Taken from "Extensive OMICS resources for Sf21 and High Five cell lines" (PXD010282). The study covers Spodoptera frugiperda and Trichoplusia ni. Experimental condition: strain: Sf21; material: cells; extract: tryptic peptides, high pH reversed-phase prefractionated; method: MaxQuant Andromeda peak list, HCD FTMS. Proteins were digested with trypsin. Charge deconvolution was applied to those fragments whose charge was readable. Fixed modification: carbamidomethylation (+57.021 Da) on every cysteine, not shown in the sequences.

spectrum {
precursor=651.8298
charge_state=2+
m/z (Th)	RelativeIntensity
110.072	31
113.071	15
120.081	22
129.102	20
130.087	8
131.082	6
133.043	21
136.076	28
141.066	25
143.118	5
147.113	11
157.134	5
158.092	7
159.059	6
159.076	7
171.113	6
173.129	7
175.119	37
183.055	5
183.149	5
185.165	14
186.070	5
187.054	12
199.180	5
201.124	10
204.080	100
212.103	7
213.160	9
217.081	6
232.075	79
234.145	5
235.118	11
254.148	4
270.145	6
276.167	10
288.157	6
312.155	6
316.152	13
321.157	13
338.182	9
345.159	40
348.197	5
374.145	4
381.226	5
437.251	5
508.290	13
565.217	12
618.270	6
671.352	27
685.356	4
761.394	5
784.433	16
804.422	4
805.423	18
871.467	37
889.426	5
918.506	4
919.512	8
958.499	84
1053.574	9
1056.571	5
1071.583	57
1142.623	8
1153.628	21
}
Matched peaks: 175.119 y1 +R | 338.182 y2 +Y | 437.251 y3 +V | 508.290 y4 +A | 671.352 y5 +Y | 784.433 y6 +L | 871.467 y7 +S | 958.499 y8 +S | 1071.583 y9 +L | 1142.623 y10 +A | 232.075 b2 +CA | 345.159 b3 +L | 158.092 y1-NH3 | 321.157 y2-NH3 | 1053.574 y9-H2O | 133.043 a1 | 204.080 a2 | 143.118 int. AV-CO | 171.113 int. AV | 173.129 int. LS-CO | 201.124 int. LS | 270.145 int. LSS-H2O | 288.157 int. LSS | 136.076 imm Y
Proposed sequence: CALSSLYAVYR, 99%
Modified residues: only the fixed ones
Monoisotopic mass: 1301.6438 Da
Precursor error: +1.0 ppm
Bonds covered: 10 of 10